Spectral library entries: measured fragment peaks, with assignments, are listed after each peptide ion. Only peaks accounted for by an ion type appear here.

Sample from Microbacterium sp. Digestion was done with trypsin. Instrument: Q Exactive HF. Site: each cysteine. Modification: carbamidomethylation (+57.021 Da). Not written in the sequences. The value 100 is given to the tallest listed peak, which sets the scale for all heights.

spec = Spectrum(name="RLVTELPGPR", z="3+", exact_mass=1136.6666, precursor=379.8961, peakList=[(86.0968,91,"imm(L/I)"),(102.0553,11,"imm(E)"),(112.0875,3,"imm(R-17)"),(155.0813,4,"PG internal"),(175.1191,6,"y1"),(213.6267,17,"y4(2+)"),(255.1448,3,"y2-17"),(272.1726,6,"y2"),(329.1919,30,"y3"),(369.2562,4,"b3"),(409.2195,11,"y4-17"),(426.2442,100,"y4"),(452.2984,11,"b4-18"),(470.3071,5,"b4"),(571.3549,24,"a5"),(599.3508,79,"b5"),(684.4385,6,"a6"),(712.4291,5,"b6")])
Estimated probability: 99%